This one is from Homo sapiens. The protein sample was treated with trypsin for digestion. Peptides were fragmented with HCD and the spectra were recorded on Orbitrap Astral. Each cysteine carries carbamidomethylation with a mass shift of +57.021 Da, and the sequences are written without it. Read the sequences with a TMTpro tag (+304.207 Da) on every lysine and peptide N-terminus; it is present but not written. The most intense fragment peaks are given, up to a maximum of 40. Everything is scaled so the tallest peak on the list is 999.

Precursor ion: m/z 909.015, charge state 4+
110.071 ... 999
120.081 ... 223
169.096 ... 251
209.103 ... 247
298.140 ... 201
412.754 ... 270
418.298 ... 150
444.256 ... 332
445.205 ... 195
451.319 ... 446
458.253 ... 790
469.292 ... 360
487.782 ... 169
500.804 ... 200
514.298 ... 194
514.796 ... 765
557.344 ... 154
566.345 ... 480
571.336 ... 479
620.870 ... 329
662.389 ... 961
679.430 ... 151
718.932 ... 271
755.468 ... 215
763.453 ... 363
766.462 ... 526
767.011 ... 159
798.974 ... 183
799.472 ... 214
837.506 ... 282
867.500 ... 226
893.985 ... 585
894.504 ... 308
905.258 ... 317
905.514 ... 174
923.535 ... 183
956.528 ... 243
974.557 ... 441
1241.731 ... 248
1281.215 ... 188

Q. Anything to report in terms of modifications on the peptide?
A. None to report.

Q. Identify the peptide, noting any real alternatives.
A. {"LLSHCLLVTLAAHLPAEFTPAVHASLDK": "firm"}

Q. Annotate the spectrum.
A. 451.319 (y1); 566.345 (y2); 679.430 (y3); 766.462 (y4); 837.506 (y5); 974.557 (y6); 487.782 (y6²⁺); 893.985 (y14²⁺); 418.298 (b1); 755.468 (b4); 458.253 (b5²⁺); 514.796 (b6²⁺); 571.336 (b7²⁺); 620.870 (b8²⁺); 763.453 (b11²⁺); 798.974 (b12²⁺); 867.500 (b13²⁺); 956.528 (b24³⁺); 662.389 (b9-H2O²⁺); 718.932 (b10-H2O²⁺); 169.096 (internal-PA); 209.103 (internal-AH); 298.140 (internal-PAE); 445.205 (internal-PAEF); 110.071 (imm. H); 120.081 (imm. F); 799.472 (b12²⁺+i)

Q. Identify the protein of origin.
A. Hemoglobin subunit alpha (HBA1, P69905), residues 101 to 128.

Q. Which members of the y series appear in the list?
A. y1, y2, y3, y4, y5, y6 and y14.